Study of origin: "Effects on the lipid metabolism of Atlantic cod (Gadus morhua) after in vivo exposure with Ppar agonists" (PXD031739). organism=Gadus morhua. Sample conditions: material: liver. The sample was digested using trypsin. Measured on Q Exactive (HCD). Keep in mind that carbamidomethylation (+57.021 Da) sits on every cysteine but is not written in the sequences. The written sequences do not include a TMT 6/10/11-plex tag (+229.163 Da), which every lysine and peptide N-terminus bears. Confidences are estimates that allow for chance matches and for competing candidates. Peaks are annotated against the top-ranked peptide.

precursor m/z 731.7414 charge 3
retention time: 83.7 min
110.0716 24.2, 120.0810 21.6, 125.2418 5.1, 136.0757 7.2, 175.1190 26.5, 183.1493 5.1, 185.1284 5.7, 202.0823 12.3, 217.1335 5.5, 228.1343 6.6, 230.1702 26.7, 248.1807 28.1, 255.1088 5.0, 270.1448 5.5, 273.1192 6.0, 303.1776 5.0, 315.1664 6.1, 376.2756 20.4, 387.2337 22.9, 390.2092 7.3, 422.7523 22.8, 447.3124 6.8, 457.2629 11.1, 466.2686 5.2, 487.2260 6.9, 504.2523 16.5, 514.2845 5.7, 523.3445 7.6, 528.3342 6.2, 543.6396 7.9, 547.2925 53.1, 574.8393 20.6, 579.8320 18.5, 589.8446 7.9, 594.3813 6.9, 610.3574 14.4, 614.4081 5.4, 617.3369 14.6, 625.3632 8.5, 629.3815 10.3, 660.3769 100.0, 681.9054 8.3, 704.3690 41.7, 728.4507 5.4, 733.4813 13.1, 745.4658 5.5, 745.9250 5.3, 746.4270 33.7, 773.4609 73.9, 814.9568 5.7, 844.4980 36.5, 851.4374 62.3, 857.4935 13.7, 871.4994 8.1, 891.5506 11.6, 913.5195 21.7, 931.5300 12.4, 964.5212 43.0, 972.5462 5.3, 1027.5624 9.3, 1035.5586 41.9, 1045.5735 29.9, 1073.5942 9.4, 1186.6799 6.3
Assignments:
y1	175.1190
y2	303.1776
y3	390.2092
y4	504.2523
y5	617.3369
y6	704.3690
y7	851.4374
y8	964.5212
y9	1035.5586
b3	547.2925
b4	660.3769
b5	773.4609
b6	844.4980
b7	931.5300
b8	1045.5735
y4-NH3	487.2260
y15-H2O 2+	814.9568
b7-H2O	913.5195
b8-H2O	1027.5624
a5	745.4658
internal-LA	185.1284
internal-SN	202.0823
internal-NL	228.1343
internal-ASN-H2O	255.1088
internal-ASN	273.1192
internal-SNL	315.1664
Imm-F	120.0810
cleaved tag	230.1702
Call: TTDLLASNLALFSLNSQR
Reliability: 0.99
Modified residues: only the fixed ones
Intensity explained: 63%
Protein match: proteasome endopeptidase complex (psmb13a, A0A8C5FP50)
Organism: Gadus morhua
Neutral mass: 2192.202 Da
Residues whose order the peaks leave open: T1-D3